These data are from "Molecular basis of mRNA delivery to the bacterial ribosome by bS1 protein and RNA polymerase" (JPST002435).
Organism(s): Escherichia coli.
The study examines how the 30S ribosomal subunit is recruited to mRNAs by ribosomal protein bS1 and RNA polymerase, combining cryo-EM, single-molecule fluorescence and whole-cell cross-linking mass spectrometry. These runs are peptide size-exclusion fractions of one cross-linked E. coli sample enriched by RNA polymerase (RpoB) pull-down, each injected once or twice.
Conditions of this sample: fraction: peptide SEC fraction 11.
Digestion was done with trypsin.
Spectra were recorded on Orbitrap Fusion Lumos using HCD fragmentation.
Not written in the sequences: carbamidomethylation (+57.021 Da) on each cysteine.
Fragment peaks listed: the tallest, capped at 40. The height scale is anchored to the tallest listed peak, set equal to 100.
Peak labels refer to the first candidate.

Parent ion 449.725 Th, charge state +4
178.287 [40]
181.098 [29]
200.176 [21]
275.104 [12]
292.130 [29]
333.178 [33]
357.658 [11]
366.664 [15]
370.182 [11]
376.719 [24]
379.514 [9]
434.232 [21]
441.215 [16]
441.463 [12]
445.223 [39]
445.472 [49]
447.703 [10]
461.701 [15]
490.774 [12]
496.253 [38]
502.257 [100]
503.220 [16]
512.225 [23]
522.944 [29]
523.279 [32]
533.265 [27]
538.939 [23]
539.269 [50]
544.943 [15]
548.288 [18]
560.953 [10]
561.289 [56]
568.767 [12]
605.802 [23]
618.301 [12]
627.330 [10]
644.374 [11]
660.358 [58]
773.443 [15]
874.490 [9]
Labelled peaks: 275.104: b2-NH3 | 292.130: b2 | 333.178: y3 | 379.514: b11+++ | 445.223: precursor-H2O++++ | 445.472: precursor-NH3++++ | 461.701: b9++ | 502.257: y15+++ | 503.220: b10-H2O++ | 512.225: b10++ | 544.943: y16+++ | 561.289: y5 | 568.767: b11++ | 618.301: b12++ | 627.330: y12++ | 660.358: y6 | 773.443: y7 | 874.490: y8
Plausible peptides: {"YQGGHNAGHTLVIN[+0.9840]GEK": 0.98}
Bond coverage: 8 of 16; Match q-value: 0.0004; Source protein: Adenylosuccinate synthetase (purA, P0A7D6); Location: 34-50; Measured neutral mass: 1794.871 Da; Order not fixed by the main ion series: G3-H5, N6-H9, I13-N14, G15-K17